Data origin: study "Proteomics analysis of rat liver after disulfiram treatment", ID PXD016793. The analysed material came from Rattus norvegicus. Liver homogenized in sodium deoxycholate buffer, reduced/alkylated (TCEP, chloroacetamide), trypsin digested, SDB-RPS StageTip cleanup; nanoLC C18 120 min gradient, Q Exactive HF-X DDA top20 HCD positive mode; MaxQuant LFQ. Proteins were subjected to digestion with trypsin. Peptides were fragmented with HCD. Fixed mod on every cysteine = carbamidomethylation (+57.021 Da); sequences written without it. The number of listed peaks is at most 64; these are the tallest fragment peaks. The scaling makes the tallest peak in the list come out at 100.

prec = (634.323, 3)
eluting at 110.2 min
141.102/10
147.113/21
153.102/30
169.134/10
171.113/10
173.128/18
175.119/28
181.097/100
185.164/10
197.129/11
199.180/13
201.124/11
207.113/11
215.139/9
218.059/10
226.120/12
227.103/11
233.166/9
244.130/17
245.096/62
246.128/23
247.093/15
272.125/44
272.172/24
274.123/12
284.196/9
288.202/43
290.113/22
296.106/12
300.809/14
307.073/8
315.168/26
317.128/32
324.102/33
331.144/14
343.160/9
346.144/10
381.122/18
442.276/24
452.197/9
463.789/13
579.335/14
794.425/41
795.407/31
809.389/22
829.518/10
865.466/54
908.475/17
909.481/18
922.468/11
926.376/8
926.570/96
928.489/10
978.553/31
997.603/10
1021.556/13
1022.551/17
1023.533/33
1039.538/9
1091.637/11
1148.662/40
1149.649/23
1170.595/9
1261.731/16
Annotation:
- 175.119: y1
- 272.172: y2
- 442.276: y4
- 579.335: y5
- 794.425: y7
- 865.466: y8
- 978.553: y9
- 1091.637: y10
- 1148.662: y11
- 1261.731: y12
- 324.102: b2
- 381.122: b3
- 296.106: a2
- 284.196: internal LGL
- 317.128: internal CGV
- 331.144: internal CLG
Candidates:
1. YCGVCLGLLASQHGLPR (prob. 0.99)
PTMs: only the fixed ones
Formula: C82H133N25O23S2
Calculated mass: 1899.9448 Da
Bond coverage: 12 of 16
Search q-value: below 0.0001
Neutral mass: 1899.947 Da
Stretches of unproven order: Y1-C2, V4-C5, S11-Q12, G14-L15